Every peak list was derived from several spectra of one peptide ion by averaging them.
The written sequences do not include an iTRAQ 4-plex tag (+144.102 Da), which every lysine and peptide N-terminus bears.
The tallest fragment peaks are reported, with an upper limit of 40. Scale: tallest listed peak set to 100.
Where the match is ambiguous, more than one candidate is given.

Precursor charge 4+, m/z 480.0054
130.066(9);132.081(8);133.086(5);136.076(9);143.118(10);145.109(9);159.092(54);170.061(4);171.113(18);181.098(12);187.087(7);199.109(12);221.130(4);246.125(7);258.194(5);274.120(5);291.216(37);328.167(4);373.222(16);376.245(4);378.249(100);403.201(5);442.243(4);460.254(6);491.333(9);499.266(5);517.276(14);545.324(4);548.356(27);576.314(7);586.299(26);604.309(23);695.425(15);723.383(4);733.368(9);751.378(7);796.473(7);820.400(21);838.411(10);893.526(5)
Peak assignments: 143.118 -> int(GI-CO), 145.109 -> whole tag, 159.092 -> imm. W, 171.113 -> int(GI), 181.098 -> int(PT-H2O), 199.109 -> int(PT), 246.125 -> int(SW-CO), 258.194 -> b1, 274.120 -> int(SW), 291.216 -> y1, 373.222 -> b2, 378.249 -> y2, 403.201 -> int(PTFG), 442.243 -> b3-H2O, 460.254 -> b3, 491.333 -> y3, 499.266 -> b4-H2O, 517.276 -> b4, 548.356 -> y4, 576.314 -> a5, 586.299 -> b5-H2O, 604.309 -> b5, 695.425 -> y5, 723.383 -> a6, 733.368 -> b6-H2O, 751.378 -> b6, 796.473 -> y6, 820.400 -> b7-H2O, 838.411 -> b7, 893.526 -> y7
Potential peptides:
- LDSGSFSWPTFGISK: 99%
Chemical formula: C84[13C]6H133N19[15N]2O25 | Matched intensity: 89% | Cleavages seen: 14 of 14

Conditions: Organism(s): Plasmodium falciparum. Fragment ions were generated by HCD.